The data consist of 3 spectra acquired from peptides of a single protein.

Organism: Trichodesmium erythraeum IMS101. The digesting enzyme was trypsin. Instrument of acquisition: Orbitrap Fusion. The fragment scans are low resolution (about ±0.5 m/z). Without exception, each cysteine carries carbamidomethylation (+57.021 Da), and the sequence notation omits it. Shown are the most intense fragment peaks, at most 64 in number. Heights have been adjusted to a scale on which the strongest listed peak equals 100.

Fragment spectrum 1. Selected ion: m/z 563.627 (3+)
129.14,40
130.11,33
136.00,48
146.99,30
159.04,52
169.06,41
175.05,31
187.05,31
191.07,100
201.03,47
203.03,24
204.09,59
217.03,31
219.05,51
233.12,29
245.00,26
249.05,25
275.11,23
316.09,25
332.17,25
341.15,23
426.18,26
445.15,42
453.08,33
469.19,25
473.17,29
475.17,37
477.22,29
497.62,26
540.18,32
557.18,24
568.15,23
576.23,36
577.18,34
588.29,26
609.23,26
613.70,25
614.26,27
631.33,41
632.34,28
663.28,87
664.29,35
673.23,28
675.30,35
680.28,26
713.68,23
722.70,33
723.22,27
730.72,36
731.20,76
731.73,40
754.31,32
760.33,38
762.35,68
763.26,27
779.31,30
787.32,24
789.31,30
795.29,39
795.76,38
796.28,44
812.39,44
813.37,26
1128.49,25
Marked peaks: 146.99 -> y1 +K, 204.09 -> y2 +G, 159.04 -> y3^2 +I, 475.17 -> y5 +GT, 588.29 -> y6 +I, 675.30 -> y7 +S, 812.39 -> y8 +H, 614.26 -> y12^2, 540.18 -> y15^3 +FLM, 219.05 -> b2 +AF, 332.17 -> b3 +L, 201.03 -> b2-18, 445.15 -> b4-18, 191.07 -> a2, 813.37 -> y8 13C
Match: AFLMVDEAHSIGTIGK
ID confidence: 99%

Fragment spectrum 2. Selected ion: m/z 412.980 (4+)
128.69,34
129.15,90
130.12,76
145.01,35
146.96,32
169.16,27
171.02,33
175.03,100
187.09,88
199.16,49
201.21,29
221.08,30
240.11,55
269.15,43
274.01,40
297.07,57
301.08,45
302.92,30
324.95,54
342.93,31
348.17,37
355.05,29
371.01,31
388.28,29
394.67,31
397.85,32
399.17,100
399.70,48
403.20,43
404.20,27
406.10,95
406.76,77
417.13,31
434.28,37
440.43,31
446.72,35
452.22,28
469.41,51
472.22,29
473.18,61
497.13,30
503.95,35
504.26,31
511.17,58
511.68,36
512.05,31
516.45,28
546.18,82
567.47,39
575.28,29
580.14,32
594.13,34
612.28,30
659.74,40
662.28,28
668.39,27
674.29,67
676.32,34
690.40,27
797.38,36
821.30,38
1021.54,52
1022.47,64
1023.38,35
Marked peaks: 175.03 -> y1 +R, 417.13 -> y3 +LE, 546.18 -> y4 +E, 674.29 -> y5 +Q, 1021.54 -> y8 +PLH, 511.17 -> y8^2, 575.28 -> y9^2 +K, 668.39 -> y11^2 +GE, 302.92 -> y7-18^3, 199.16 -> a2, 472.22 -> a5
Match: LLSGEKPLHQELER
ID confidence: 99%

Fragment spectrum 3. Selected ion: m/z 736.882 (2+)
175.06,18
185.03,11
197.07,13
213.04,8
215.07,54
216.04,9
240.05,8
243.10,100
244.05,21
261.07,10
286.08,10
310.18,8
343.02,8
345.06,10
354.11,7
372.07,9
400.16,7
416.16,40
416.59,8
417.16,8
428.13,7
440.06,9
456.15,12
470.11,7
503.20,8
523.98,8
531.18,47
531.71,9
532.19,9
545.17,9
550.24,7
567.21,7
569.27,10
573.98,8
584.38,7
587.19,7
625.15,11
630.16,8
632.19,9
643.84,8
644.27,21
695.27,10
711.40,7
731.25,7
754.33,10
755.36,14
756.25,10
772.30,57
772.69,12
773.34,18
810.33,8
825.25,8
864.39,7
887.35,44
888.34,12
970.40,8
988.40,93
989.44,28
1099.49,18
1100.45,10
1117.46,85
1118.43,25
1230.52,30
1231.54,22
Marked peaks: 175.06 -> y1 +R, 416.16 -> y3 +IQ, 531.18 -> y4 +D, 644.27 -> y5 +I, 772.30 -> y6 +Q, 887.35 -> y7 +D, 988.40 -> y8 +T, 1117.46 -> y9 +E, 1230.52 -> y10 +I, 243.10 -> b2 +LE, 286.08 -> y2-17, 754.33 -> y6-18, 755.36 -> y6-17, 970.40 -> y8-18, 1099.49 -> y9-18, 550.24 -> y9-18^2, 215.07 -> a2, 888.34 -> y7 13C, 989.44 -> y8 13C, 1118.43 -> y9 13C, 1231.54 -> y10 13C
Match: LEIETDQIDIQR
ID confidence: 99%

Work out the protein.
8-amino-7-oxononanoate synthase (Tery_1973, Q113V0).

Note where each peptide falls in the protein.
LEIETDQIDIQR (51-62), LLSGEKPLHQELER (229-242), AFLMVDEAHSIGTIGK (352-367).

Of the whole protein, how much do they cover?
42 of 544 residues (8%).